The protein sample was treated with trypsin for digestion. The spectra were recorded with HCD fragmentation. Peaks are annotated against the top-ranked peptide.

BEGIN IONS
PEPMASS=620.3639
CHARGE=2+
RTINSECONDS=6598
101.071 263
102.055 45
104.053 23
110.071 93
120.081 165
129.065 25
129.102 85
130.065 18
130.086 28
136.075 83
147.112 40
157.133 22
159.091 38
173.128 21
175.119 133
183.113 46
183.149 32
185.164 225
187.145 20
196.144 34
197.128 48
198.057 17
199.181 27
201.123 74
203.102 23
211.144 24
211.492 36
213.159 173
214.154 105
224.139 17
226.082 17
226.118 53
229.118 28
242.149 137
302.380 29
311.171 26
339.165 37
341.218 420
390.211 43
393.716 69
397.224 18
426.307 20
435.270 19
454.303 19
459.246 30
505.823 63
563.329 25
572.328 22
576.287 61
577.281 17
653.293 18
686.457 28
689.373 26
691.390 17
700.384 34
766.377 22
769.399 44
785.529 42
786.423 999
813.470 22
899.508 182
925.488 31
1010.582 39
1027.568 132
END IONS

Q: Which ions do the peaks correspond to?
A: 175.119 = y1 +R; 390.211 = y3 +SQ; 576.287 = y4 +W; 689.373 = y5 +L; 786.423 = y6 +P; 393.716 = y6++; 899.508 = y7 +I; 1027.568 = y8 +Q; 213.159 = b2 +VL; 341.218 = b3 +Q; 454.303 = b4 +I; 769.399 = y6-NH3; 185.164 = a2; 426.307 = a4; 183.149 = IP-CO internal; 211.144 = IP internal; 214.154 = LQ-CO internal; 242.149 = LQ internal; 397.224 = PLW internal; 101.071 = immonium Q; 159.091 = immonium W; 577.281 = y4 isotope

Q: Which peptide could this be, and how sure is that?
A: VLQIPLWSQR
How sure: very high

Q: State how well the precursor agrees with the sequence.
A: By calculation the m/z is 620.3640, which means an error of -0.2 ppm.

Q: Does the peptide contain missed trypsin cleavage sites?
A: There are none.

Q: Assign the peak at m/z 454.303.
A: The peak at m/z 454.303 comes from b4, that is, the first 4 residues (VLQI), charge 1+.

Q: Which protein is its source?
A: Potassium channel subfamily T member 1 (Kcnt1, Q6ZPR4, Mus musculus), residues 386 to 395; the same sequence is also encoded elsewhere (other genes: 1).